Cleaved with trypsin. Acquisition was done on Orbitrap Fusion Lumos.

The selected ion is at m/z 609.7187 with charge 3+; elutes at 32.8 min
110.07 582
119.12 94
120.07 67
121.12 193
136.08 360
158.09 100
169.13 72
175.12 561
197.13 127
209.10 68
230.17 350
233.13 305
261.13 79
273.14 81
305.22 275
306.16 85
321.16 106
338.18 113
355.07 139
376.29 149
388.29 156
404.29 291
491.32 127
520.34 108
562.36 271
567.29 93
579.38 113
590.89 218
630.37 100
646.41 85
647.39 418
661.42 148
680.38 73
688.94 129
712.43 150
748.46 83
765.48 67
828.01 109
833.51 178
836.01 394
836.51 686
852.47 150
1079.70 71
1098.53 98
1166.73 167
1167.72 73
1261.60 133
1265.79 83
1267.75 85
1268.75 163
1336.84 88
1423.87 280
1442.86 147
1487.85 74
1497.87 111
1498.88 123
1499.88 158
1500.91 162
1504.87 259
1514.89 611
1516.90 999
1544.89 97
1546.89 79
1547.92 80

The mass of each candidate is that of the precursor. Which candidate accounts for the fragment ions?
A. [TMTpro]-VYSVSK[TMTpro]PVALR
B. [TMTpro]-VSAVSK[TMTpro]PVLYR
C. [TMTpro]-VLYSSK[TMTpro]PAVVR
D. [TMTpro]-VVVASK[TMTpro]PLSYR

B. Count the b and y ions that match: 4 for A, 16 for B, 4 for C and 5 for D.

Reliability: 0.99
What each peak is: 175.12 y1, 338.18 y2, 647.39 y5, 1079.70 y6, 1166.73 y7, 1265.79 y8, 1336.84 y9, 1423.87 y10, 712.43 y10++, 404.29 b1, 491.32 b2, 562.36 b3, 661.42 b4, 748.46 b5, 590.89 b6++, 688.94 b8++, 158.09 y1-NH3, 321.16 y2-NH3, 630.37 y5-NH3, 376.29 a1, 136.08 immonium Y, 305.22 intact tag